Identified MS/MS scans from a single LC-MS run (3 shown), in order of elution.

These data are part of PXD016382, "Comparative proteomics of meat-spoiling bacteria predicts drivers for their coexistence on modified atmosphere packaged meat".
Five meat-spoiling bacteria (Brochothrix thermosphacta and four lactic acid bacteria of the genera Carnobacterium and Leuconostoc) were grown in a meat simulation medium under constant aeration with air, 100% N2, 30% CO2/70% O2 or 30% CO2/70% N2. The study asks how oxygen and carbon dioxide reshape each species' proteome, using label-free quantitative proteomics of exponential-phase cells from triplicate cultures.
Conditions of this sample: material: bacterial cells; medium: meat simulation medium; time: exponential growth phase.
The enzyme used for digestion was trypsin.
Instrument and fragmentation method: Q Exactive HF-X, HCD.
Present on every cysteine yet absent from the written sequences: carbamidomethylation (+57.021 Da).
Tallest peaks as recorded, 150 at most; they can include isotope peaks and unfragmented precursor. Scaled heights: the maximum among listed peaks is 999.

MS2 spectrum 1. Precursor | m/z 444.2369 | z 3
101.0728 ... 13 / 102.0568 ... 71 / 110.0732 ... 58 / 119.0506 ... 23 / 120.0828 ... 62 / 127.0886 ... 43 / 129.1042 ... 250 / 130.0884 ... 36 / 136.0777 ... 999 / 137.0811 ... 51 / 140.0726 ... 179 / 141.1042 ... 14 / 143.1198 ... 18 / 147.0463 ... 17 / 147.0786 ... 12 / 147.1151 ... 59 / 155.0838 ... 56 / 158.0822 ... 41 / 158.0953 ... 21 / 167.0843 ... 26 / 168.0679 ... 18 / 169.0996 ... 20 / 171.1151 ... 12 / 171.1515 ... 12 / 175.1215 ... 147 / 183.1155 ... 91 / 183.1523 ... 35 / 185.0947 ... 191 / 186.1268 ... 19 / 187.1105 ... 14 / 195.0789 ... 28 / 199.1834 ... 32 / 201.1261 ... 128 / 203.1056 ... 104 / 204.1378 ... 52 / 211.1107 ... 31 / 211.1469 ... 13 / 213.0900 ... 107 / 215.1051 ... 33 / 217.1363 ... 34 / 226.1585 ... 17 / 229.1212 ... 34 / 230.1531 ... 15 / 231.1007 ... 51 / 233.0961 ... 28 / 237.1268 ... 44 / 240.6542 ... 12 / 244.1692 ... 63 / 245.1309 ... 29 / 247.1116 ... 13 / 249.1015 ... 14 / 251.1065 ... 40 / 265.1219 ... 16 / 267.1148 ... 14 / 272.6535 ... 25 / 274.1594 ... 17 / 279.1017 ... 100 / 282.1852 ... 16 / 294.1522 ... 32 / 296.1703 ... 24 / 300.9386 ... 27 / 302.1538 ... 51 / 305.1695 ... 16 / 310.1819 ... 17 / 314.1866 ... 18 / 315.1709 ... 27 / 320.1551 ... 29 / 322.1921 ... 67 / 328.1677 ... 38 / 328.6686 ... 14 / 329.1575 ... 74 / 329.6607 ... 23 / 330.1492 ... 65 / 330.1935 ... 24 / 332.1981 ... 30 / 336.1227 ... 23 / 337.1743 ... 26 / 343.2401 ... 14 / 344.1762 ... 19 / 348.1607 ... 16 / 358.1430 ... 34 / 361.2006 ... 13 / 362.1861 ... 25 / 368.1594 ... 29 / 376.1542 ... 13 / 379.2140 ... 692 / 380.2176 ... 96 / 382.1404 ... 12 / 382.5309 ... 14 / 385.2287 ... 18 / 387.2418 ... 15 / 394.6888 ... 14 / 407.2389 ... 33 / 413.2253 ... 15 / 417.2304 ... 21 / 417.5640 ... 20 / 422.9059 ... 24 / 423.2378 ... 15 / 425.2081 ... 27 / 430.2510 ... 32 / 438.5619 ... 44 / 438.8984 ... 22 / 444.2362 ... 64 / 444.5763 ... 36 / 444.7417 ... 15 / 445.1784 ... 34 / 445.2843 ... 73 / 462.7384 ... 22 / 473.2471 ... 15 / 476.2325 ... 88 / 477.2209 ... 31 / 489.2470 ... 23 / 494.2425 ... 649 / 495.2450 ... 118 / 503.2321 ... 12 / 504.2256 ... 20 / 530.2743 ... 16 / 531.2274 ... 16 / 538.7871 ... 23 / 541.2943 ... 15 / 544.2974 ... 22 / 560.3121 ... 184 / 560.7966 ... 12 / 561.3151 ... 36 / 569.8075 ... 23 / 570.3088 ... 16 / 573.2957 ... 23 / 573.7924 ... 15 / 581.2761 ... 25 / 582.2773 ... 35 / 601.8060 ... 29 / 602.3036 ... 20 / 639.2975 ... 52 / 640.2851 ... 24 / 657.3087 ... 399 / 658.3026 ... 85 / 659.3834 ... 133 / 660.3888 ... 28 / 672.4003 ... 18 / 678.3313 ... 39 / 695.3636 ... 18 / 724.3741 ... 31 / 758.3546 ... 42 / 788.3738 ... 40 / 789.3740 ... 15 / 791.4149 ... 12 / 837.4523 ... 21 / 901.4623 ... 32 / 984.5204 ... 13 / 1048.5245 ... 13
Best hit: KGPFIDEHLM(ox)K (fairly confident)
Precursor neutral mass: 1329.689 Da
Labelled peaks: 102.0568 [immonium E], 110.0732 [immonium H], 120.0828 [immonium F], 129.1042 [y1-H2O], 130.0884 [y1-NH3], 147.1151 [y1], 169.0996 [b2-NH3], 186.1268 [b2], 230.1531 [y2-CH4SO], 240.6542 [y4-CH4SO++], 272.6535 [y4++], 294.1522 [y2], 328.1677 [y5-H2O++], 328.6686 [y5-H2O++ isotope], 337.1743 [y5++], 343.2401 [y3-CH4SO], 382.5309 [y9+++], 394.6888 [y6++], 407.2389 [y3], 413.2253 [b4-NH3], 422.9059 [precursor-CH4SO+++], 423.2378 [precursor-CH4SO+++ isotope], 430.2510 [b4], 438.5619 [precursor-NH3+++], 438.8984 [precursor-NH3+++ isotope], 444.2362 [precursor+++], 462.7384 [b8++], 541.2943 [y9-CH4SO++], 544.2974 [y4], 569.8075 [y10-CH4SO++], 570.3088 [y10-CH4SO++ isotope], 573.2957 [y9++], 573.7924 [y9++ isotope], 601.8060 [y10++], 602.3036 [y10++ isotope], 724.3741 [y6-CH4SO], 788.3738 [y6], 789.3740 [y6 isotope], 901.4623 [y7], 1048.5245 [y8]

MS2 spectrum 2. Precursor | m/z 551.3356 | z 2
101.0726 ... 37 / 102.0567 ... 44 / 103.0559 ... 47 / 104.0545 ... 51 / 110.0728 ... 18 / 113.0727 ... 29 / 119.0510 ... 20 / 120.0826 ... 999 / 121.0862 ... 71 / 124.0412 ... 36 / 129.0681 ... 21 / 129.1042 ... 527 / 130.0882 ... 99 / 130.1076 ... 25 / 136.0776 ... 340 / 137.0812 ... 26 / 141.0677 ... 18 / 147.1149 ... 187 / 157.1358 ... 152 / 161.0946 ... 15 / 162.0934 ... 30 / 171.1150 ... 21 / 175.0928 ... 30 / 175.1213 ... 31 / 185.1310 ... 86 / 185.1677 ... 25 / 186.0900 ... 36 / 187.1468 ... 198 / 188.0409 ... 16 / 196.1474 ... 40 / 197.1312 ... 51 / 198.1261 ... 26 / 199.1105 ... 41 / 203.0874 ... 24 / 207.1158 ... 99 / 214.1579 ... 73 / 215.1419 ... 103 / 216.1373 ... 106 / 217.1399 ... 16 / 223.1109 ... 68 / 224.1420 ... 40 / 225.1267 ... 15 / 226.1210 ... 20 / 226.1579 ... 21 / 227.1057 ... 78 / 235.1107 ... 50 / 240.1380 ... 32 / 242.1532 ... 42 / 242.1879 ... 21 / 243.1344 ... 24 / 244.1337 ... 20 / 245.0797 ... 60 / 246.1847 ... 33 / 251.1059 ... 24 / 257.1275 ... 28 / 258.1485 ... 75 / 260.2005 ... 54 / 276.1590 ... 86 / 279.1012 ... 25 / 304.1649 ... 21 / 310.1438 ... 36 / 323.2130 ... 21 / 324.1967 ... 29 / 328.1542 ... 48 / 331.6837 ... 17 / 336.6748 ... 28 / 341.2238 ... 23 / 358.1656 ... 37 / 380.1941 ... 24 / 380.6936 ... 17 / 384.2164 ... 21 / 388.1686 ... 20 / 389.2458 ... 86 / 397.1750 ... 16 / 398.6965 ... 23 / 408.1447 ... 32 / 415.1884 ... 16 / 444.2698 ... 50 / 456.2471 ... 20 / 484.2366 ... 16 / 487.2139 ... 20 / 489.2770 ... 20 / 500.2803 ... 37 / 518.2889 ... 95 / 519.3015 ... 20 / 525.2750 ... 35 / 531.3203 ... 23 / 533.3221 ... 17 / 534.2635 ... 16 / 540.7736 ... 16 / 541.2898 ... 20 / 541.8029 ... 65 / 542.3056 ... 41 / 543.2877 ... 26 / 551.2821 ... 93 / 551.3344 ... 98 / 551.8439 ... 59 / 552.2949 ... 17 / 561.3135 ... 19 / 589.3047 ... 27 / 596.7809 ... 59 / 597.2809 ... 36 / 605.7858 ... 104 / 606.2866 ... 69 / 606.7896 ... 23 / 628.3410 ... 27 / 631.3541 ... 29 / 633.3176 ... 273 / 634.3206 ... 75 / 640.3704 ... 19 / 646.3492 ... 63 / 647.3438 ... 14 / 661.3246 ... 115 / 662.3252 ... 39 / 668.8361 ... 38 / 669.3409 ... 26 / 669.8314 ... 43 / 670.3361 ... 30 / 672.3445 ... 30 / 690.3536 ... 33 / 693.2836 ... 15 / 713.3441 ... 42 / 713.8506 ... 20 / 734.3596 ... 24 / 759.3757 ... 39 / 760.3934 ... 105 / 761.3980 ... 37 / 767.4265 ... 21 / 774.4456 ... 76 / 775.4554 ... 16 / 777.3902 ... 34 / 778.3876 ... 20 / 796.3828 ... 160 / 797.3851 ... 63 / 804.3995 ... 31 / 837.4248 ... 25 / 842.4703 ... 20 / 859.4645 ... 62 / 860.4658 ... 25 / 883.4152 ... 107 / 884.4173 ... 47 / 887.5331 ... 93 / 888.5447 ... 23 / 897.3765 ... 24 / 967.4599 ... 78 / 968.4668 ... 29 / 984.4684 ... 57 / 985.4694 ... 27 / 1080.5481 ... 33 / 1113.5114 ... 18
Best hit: TIIKDAAELK (confident)
Precursor neutral mass: 1100.657 Da
Labelled peaks: 102.0567 [immonium E], 129.1042 [y1-H2O], 130.0882 [y1-NH3], 130.1076 [y1-H2O isotope], 147.1149 [y1], 187.1468 [a2], 197.1312 [b2-H2O], 215.1419 [b2], 242.1879 [y2-H2O], 260.2005 [y2], 389.2458 [y3], 444.2698 [y8++], 531.3203 [y5], 551.3344 [precursor++], 628.3410 [y6-H2O], 646.3492 [y6], 774.4456 [y7], 775.4554 [y7 isotope], 842.4703 [b8], 887.5331 [y8]
Looks chimeric with: AIMAGQIYNEKEER (3+), giving 175.1213 [y1], 185.1310 [b2], 304.1649 [y2], 690.3536 [y5], 804.3995 [y6], 967.4599 [y7], 1080.5481 [y8]

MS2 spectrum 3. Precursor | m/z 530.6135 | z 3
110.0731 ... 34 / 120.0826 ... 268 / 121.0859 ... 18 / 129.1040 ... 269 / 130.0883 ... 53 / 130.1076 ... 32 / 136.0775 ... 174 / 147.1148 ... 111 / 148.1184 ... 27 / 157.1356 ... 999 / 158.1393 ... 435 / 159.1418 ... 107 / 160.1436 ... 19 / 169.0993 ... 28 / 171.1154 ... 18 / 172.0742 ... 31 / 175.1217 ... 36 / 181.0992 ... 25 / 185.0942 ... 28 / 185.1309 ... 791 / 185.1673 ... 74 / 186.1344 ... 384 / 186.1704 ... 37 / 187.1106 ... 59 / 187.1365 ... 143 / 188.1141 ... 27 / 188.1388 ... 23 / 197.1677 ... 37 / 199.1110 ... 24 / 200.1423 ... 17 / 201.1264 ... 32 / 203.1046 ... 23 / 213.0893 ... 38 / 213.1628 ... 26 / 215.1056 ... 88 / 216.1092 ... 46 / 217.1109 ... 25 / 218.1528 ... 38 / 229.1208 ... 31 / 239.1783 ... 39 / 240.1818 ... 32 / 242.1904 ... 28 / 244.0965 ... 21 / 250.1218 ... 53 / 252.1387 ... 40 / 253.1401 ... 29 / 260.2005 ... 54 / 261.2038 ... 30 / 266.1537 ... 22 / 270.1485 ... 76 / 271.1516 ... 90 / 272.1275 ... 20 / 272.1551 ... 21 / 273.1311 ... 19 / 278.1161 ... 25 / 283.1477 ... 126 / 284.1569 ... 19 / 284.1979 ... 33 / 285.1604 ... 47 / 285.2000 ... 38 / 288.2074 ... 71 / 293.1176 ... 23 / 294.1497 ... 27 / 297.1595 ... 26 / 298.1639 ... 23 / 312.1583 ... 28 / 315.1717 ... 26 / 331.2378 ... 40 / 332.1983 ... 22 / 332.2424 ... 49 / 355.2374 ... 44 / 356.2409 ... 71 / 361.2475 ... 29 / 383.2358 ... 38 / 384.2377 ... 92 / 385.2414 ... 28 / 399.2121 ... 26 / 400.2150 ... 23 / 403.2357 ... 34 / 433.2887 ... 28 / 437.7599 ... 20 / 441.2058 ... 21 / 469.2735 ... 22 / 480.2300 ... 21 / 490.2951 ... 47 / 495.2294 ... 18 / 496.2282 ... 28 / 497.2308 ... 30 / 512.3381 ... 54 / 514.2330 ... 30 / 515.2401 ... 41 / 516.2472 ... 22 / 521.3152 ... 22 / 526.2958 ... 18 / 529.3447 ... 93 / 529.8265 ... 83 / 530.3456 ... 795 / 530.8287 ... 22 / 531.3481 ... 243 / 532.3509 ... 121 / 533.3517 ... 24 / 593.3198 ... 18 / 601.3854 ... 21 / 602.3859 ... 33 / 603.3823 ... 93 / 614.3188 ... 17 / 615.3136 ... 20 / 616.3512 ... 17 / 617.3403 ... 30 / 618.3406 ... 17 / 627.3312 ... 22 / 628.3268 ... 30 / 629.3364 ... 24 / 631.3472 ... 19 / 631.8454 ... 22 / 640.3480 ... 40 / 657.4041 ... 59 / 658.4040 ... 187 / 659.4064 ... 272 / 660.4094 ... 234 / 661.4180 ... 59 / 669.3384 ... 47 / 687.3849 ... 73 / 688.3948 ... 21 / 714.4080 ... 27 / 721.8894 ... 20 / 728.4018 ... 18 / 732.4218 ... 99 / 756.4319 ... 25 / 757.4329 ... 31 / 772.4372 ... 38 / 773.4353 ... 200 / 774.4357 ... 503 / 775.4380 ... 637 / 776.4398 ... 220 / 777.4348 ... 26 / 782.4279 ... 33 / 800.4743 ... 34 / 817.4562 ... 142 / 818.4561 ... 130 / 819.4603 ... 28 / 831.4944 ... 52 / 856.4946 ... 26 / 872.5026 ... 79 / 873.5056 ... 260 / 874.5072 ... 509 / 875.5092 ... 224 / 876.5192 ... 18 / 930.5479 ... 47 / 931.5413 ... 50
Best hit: FYEVNHIANVANAK (fairly confident)
Precursor neutral mass: 1588.819 Da
Labelled peaks: 110.0731 [immonium H], 120.0826 [immonium F], 121.0859 [immonium F isotope], 129.1040 [y1-H2O], 130.0883 [y1-NH3], 130.1076 [y1-H2O isotope], 136.0775 [immonium Y], 147.1148 [y1], 148.1184 [y1 isotope], 200.1423 [y2-H2O], 201.1264 [y2-NH3], 218.1528 [y2], 283.1477 [a2], 315.1717 [y3-NH3], 332.1983 [y3], 403.2357 [y4], 469.2735 [y9++], 526.2958 [y10++], 616.3512 [y6], 631.3472 [y12-H2O++], 631.8454 [y12-H2O++ isotope], 640.3480 [y12++], 687.3849 [y7], 721.8894 [y13++], 800.4743 [y8]
Looks chimeric with: ETVEIETIK (2+), giving 260.2005 [y2], 361.2475 [y3], 490.2951 [y4], 603.3823 [y5], 732.4218 [y6], 831.4944 [y7]